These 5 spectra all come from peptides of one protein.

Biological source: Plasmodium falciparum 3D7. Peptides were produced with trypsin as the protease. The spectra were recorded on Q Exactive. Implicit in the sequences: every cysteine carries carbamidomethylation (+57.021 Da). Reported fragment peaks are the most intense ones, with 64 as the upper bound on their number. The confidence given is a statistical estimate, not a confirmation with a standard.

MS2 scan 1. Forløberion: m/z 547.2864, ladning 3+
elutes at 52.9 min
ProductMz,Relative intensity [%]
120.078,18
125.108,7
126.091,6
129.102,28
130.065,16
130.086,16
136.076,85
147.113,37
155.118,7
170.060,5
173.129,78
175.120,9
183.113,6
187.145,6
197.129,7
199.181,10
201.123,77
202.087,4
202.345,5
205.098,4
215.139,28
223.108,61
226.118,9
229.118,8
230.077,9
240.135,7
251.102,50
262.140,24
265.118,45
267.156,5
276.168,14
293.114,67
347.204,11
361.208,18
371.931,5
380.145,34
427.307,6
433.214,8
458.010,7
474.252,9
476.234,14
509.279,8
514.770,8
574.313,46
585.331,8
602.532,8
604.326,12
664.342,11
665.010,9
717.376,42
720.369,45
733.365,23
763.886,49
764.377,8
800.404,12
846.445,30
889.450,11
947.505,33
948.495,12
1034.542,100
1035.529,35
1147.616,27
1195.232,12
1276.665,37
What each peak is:
147.11 y1 +K
262.14 y2 +D
361.21 y3 +V
476.23 y4 +D
604.33 y5 +K
733.37 y6 +E
846.45 y7 +L
947.51 y8 +T
474.25 y8++
1034.54 y9 +S
1147.62 y10 +I
574.31 y10++
1276.67 y11 +E
720.37 y12++ +Y
763.89 y13++ +S
201.12 b2 +LS
129.10 y1-H2O
130.09 y1-NH3
183.11 b2-H2O
173.13 a2
187.15 internal TL-CO
197.13 internal TL-H2O
215.14 internal TL
223.11 internal SY-CO
251.10 internal SY
265.12 internal YE-CO
293.11 internal YE
380.15 internal SYE
136.08 imm Y
Possible identities:
- LSYEISTLEKDVDK 99%

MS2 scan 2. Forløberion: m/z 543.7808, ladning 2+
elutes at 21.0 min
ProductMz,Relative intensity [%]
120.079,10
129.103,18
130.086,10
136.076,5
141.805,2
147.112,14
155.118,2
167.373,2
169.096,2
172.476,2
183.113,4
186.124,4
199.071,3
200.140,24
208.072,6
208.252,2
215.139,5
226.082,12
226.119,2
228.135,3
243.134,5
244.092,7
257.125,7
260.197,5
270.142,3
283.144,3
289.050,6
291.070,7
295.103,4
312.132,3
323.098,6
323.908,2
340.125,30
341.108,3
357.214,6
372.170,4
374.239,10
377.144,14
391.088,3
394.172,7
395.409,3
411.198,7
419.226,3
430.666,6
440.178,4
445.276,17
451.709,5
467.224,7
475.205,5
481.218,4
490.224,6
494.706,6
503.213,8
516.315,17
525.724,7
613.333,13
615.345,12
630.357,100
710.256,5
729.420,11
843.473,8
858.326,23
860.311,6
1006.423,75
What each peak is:
147.11 y1 +K
260.20 y2 +L
374.24 y3 +N
445.28 y4 +A
516.32 y5 +A
630.36 y6 +N
729.42 y7 +V
843.47 y8 +N
244.09 b2 +EN
129.10 y1-H2O
130.09 y1-NH3
357.21 y3-NH3
613.33 y6-NH3
226.08 b2-H2O
340.13 b3-H2O
341.11 b3-NH3
440.18 b4-NH3
200.14 internal NL-CO
228.14 internal NL
257.13 internal NAA
Possible identities:
- ENNVNAANLK 99%

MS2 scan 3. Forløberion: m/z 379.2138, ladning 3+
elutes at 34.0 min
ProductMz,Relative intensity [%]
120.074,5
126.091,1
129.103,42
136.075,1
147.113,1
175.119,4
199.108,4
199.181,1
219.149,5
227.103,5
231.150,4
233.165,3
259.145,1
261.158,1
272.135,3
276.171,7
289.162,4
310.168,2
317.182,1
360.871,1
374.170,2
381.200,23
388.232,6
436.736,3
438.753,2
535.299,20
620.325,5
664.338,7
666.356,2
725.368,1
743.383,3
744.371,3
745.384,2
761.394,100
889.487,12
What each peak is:
175.12 y1 +R
289.16 y2 +N
388.23 y3 +V
535.30 y4 +F
664.34 y5 +E
761.39 y6 +P
381.20 y6++
889.49 y7 +K
272.14 y2-NH3
743.38 y6-H2O
744.37 y6-NH3
436.74 y7-NH3++
219.15 a2
199.11 internal PE-CO
227.10 internal PE
276.17 internal FK
374.17 internal PEF
Possible identities:
- VFKPEFVNR 99%

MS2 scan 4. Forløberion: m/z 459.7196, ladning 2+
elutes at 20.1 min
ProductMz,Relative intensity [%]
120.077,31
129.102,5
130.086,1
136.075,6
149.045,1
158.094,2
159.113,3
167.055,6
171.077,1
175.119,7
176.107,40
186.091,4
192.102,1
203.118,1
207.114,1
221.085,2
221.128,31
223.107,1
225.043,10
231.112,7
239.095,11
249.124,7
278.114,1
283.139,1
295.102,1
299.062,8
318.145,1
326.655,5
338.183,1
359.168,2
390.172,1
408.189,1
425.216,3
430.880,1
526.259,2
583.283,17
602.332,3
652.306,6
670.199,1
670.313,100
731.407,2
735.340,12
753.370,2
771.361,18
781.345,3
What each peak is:
175.12 y1 +R
338.18 y2 +Y
425.22 y3 +S
526.26 y4 +T
583.28 y5 +G
670.31 y6 +S
771.36 y7 +T
249.12 b2 +FT
158.09 y1-NH3
408.19 y3-NH3
283.14 y5-H2O++
652.31 y6-H2O
326.66 y6-H2O++
231.11 b2-H2O
318.15 b3-H2O
221.13 a2
136.08 imm Y
Possible identities:
- FTSGTSYR 99%

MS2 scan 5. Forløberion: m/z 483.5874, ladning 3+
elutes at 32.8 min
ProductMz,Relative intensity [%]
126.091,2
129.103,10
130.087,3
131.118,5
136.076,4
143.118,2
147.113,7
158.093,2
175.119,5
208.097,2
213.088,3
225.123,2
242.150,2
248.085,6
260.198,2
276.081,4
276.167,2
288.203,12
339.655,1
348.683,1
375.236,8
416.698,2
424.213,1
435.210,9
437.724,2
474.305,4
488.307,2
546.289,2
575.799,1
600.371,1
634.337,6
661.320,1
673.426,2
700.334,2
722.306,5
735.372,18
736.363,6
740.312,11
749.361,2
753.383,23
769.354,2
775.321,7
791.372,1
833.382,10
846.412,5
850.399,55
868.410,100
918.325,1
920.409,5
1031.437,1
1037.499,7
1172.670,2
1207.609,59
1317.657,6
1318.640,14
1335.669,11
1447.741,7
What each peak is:
175.12 y1 +R
288.20 y2 +I
546.29 y4 +EE
661.32 y5 +D
437.72 y7++ +GR
1037.50 y8 +Y
575.80 y9++ +I
1207.61 y10 +G
1335.67 y11 +Q
242.15 b2 +LQ
158.09 y1-NH3
1317.66 y11-H2O
1318.64 y11-NH3
225.12 b2-NH3
136.08 imm Y
Possible identities:
- LQGIYGRDEEIR 99%
Probably mixed in: IKGTLSPDCVVTR, 3+, precursor 482.60. Ions: y2 276.17, y3 375.24, y4 474.31, b6 600.37, y5 634.34, y6 749.36, y7 846.41

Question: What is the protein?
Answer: Heat shock protein 101 (PF3D7_1116800, Q8IIJ8).

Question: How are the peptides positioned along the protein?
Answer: ENNVNAANLK (81-90), LQGIYGRDEEIR (206-217), FTSGTSYR (274-281), LSYEISTLEKDVDK (451-464), VFKPEFVNR (792-800).

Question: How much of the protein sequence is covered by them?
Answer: They account for 53 of the protein's 906 residues (6%).